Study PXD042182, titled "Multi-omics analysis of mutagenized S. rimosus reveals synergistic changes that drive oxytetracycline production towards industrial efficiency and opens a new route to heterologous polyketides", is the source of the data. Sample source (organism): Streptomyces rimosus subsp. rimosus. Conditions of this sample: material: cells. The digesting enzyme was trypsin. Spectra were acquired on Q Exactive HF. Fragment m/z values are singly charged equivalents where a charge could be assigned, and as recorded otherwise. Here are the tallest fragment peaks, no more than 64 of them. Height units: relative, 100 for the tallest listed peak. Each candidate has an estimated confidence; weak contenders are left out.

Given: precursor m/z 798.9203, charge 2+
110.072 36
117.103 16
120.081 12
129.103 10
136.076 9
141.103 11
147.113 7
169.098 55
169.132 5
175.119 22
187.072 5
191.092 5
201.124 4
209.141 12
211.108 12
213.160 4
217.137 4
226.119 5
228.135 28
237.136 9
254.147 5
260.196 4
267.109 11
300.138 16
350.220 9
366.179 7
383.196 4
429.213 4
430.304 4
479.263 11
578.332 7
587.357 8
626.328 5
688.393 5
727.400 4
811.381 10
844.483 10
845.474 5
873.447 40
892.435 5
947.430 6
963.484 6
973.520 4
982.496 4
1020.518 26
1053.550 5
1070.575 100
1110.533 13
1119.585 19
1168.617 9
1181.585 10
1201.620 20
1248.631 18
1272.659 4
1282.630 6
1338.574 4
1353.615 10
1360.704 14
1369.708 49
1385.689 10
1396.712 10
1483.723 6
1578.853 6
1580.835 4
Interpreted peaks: 147.11 y(1), 260.20 y(2), 430.30 y(4), 688.39 y(6), 844.48 y(8), 973.52 y(9), 1070.58 y(10), 1201.62 y(11), 1272.66 y(12), 1369.71 y(13), 228.14 b(2), 129.10 y(1)-H2O, 1053.55 y(10)-NH3, 211.11 b(2)-NH3, 892.44 b(9)-NH3, 300.14 internal PAM, 383.20 internal PEGV
Leading candidate: VQPAMPEGVEEGILK (confident)
Modifications: none
Formula: C70H117N17O23S
Precursor mass error: +2.0 ppm
Bonds covered: 10 of 14
Residues whose order the peaks leave open: V1-Q2, G8-V9, G12-I13